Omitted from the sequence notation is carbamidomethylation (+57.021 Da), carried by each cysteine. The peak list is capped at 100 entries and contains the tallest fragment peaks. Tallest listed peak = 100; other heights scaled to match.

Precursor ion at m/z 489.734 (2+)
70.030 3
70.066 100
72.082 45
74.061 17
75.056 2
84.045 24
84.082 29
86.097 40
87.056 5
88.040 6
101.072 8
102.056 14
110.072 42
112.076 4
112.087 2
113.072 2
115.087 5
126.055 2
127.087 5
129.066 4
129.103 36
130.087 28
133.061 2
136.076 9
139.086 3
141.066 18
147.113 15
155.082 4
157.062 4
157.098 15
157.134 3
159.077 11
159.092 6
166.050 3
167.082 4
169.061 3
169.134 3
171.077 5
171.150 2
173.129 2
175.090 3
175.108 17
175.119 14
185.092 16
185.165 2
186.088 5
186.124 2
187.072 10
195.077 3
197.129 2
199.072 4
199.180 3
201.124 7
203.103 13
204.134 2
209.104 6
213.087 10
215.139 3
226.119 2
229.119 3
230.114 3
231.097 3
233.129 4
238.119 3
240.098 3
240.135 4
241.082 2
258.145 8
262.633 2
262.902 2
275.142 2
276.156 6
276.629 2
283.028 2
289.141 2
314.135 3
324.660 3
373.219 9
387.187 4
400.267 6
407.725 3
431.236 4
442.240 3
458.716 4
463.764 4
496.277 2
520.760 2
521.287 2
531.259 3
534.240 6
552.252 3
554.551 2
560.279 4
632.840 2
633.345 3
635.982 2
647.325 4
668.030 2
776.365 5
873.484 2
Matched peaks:
m/z 147.11: y1 +K
m/z 276.16: y2 +E
m/z 534.24: y4 +EE
m/z 647.33: y5 +I
m/z 776.37: y6 +E
m/z 203.10: b2 +TT
m/z 129.10: y1-H2O
m/z 130.09: y1-NH3
m/z 258.15: y2-H2O
m/z 387.19: y3-H2O
m/z 185.09: b2-H2O
m/z 314.14: b3-H2O
m/z 74.06: a1
m/z 175.11: a2
m/z 84.05: imm(E-H2O)
m/z 84.08: imm(K-NH3)
m/z 86.10: imm(L/I)
m/z 102.06: imm(E)
Candidate peptides:
1. TTEIEEEK, probability 99%
PTMs: none
Calculated mass: 977.4553 Da
Intensity explained: 36%
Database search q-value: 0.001
From protein: Protein disulfide-isomerase (LOC115582785, A0A671XCS0)
Residues: 64-71
Taxon: Sparus aurata
Residues whose order the peaks leave open: none

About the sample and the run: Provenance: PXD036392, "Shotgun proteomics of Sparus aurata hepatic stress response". In terms of species, the sample is from Sparus aurata. Liver proteins extracted in urea/thiourea/CHAPS, cleaned up, SP3 digestion with Trypsin/LysC; 500 ng peptides on nanoLC (50 cm C18 EASY-Spray) coupled to Q Exactive, positive-mode DDA top-10 HCD, label-free. Proteins were cut into peptides with trypsin. Instrument | Q Exactive.